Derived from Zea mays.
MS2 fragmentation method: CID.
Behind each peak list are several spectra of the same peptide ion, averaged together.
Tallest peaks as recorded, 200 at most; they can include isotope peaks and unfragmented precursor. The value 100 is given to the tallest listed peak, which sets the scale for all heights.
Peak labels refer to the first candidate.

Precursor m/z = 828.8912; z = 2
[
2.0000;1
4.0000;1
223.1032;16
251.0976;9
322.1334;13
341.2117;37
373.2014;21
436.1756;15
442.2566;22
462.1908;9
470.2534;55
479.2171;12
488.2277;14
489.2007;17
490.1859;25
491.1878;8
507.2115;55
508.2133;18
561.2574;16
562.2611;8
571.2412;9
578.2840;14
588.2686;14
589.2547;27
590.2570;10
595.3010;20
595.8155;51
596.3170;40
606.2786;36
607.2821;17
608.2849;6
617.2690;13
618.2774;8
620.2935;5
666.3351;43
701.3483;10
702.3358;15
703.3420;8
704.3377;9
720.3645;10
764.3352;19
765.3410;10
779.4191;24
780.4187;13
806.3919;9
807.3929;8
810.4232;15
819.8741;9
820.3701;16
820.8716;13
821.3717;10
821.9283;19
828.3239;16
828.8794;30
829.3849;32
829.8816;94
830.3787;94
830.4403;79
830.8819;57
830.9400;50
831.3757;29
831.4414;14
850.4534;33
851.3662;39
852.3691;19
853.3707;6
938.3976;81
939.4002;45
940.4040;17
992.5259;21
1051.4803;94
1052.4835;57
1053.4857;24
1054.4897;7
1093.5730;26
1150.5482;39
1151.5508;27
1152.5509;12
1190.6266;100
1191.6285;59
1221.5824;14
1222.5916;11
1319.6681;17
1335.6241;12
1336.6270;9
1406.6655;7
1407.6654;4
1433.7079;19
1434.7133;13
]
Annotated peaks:
373.2014  y3 +PEK
488.2277  y4 +D
617.2690  y5 +E
764.3352  y6 +F
851.3662  y7 +S
938.3976  y8 +S
1051.4803  y9 +L
1150.5482  y10 +V
1221.5824  y11 +A
1335.6241  y12 +N
1406.6655  y13 +A
251.0976  b2 +SY
322.1334  b3 +A
436.1756  b4 +N
507.2115  b5 +A
606.2786  b6 +V
806.3919  b8 +LS
489.2007  b5-H2O
490.1859  b5-NH3
588.2686  b6-H2O
589.2547  b6-NH3
701.3483  b7-H2O
702.3358  b7-NH3
223.1032  a2
479.2171  a5
578.2840  a6
819.8741  parent-H2O^2+
820.3701  parent-NH3^2+
828.8794  parent^2+
491.1878  b5-NH3 M+1
508.2133  b5 M+1
590.2570  b6-NH3 M+1
607.2821  b6 M+1
608.2849  b6 M+2
618.2774  y5 M+1
703.3420  b7-NH3 M+1
765.3410  y6 M+1
807.3929  b8 M+1
820.8716  parent-NH3^2+ M+1
821.3717  parent-NH3^2+ M+2
829.3849  parent^2+ M+1
852.3691  y7 M+1
853.3707  y7 M+2
939.4002  y8 M+1
940.4040  y8 M+2
1052.4835  y9 M+1
1053.4857  y9 M+2
1054.4897  y9 M+3
1151.5508  y10 M+1
1152.5509  y10 M+2
1222.5916  y11 M+1
1336.6270  y12 M+1
1407.6654  y13 M+1
Candidate: SYANAVLSSFEDPEK
Match probability: 99%
Modified residues: none | Residues the ladder does not order: S1-Y2, P13-K15